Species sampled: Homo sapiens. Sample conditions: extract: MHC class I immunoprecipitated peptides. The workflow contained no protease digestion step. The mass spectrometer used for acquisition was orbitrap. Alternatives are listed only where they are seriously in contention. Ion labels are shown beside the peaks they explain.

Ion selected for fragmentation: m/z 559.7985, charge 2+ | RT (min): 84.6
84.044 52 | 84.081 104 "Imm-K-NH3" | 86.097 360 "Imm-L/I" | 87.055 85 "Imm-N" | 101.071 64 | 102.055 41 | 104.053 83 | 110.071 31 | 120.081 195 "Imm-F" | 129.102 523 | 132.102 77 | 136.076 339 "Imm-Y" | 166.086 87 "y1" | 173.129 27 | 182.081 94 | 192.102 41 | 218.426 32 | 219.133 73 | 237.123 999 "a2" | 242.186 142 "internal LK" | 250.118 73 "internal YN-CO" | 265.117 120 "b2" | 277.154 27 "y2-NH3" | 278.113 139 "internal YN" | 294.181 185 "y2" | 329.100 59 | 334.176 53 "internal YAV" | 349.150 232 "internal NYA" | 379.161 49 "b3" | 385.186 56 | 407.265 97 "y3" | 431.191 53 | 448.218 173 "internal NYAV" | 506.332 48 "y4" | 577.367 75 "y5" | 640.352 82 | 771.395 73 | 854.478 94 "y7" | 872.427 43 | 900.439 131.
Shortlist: {"TYNYAVLKF": "99%"}
Formula: C55H79N11O14
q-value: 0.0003
Source protein: Neuronal membrane glycoprotein M6-b (GPM6B, Q13491)
Residues: 247-255
Organism: Homo sapiens
Observed mass: 1117.582 Da